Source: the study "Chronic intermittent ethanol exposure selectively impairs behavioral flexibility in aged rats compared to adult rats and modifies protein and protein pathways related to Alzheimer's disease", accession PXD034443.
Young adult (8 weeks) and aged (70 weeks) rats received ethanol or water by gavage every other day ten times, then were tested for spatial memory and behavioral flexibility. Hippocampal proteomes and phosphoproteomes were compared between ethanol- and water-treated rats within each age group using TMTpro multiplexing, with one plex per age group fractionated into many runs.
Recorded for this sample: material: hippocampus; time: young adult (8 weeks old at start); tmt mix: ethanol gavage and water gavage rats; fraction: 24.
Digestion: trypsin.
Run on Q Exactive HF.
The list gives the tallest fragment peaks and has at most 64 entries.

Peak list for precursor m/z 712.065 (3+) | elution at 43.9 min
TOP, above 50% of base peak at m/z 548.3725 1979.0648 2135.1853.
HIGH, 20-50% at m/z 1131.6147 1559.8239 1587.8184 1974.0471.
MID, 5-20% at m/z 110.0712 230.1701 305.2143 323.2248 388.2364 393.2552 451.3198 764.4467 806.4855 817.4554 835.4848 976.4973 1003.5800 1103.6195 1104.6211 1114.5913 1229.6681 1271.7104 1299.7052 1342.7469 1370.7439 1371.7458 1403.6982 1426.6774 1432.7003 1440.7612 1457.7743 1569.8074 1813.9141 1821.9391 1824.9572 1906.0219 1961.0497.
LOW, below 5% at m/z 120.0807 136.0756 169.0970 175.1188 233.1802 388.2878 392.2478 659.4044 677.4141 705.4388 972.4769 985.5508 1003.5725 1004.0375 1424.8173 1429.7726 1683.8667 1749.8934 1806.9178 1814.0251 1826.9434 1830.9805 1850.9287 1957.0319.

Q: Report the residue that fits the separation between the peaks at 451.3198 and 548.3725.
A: Gap: 97.0527 | Match: proline (P) | Residue mass: 97.0528

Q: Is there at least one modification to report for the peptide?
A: Yes, the following: a TMTpro tag on the N-terminus and a TMTpro tag on K14.

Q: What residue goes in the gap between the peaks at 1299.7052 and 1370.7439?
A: The interval measures 71.0387 and matches alanine (A), residue mass 71.0371.

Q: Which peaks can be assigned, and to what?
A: 548.3725 is y2; 1131.6147 is b7; 1457.7743 is b11; 451.3198 is y1; 1299.7052 is b9; 817.4554 is b4-NH3; 835.4848 is y5; 1114.5913 is b7-NH3; 764.4467 is y4; 305.2143 is intact tag; 1271.7104 is a9; 1342.7469 is a10; 1103.6195 is a7; 1370.7439 is b10; 1003.5725 is y7; 677.4141 is y3; 1429.7726 is a11; 1683.8667 is b13; 659.4044 is y3-H2O; 705.4388 is b3; 985.5508 is b6-NH3

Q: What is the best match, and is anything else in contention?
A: [TMTpro]-MLREPAEPAASEPK[TMTpro]
How sure: confident
Next best: -

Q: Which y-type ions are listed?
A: y1, y2, y3, y4, y5 and y7.